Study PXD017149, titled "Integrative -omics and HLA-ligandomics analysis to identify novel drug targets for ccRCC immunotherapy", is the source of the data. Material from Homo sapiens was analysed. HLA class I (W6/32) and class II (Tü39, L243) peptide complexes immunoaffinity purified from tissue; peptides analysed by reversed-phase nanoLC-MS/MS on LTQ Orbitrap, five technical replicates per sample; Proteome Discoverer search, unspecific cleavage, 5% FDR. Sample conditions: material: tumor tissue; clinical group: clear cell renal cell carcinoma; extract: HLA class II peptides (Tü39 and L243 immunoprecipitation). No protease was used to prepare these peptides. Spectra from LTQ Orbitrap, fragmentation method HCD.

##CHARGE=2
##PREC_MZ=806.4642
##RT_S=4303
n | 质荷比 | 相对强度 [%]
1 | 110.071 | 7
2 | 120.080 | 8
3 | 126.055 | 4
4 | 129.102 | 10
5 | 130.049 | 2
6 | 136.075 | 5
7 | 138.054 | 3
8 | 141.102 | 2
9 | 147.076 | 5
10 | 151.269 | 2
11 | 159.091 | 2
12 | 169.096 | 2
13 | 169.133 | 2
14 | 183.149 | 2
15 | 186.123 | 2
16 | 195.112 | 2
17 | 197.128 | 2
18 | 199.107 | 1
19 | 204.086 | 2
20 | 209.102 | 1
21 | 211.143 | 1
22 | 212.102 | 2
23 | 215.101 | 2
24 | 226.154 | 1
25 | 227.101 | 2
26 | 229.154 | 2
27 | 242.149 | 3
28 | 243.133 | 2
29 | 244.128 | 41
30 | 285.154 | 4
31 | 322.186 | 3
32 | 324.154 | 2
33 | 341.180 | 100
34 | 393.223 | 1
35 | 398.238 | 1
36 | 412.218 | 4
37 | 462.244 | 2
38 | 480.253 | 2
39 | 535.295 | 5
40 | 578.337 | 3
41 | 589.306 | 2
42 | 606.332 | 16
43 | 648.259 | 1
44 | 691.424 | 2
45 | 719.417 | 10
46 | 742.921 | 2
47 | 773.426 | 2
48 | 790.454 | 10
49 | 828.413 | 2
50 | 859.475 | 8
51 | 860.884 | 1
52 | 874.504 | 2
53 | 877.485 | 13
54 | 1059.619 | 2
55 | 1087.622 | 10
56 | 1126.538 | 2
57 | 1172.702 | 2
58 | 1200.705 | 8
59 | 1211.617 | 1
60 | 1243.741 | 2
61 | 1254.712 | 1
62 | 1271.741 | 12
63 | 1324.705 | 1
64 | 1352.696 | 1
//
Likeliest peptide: NGIIHALASPLLAPPQ (prob. 99%)
Chemical formula: C74H122N20O20; Calculated monoisotopic mass: 1610.9144 Da; Mass error: -0.4 ppm; Intensity explained: 80%; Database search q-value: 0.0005; From protein: Stabilin-1 (STAB1, Q9NY15); Position in protein: 2449-2464; Measured neutral mass: 1610.914 Da; Order not shown by the fragments: N1-I3, P10-L11
Fragment annotation:
147.076: y1 +Q
244.128: y2 +P
341.180: y3 +P
412.218: y4 +A
285.154: b3 +NGI
398.238: b4 +I
535.295: b5 +H
606.332: b6 +A
719.417: b7 +L
790.454: b8 +A
877.485: b9 +S
1087.622: b11 +PL
1200.705: b12 +L
1271.741: b13 +A
130.049: y1-17
227.101: y2-17
324.154: y3-17
1059.619: y11-18
589.306: b6-17
773.426: b8-17
859.475: b9-18
1254.712: b13-17
578.337: a6
691.424: a7
1172.702: a12
1243.741: a13
141.102: internal AP-28
169.096: internal AP
183.149: internal PL-28
195.112: internal PP
209.102: internal HA
211.143: internal PL
322.186: internal IHA
393.223: internal HALA
110.071: H immonium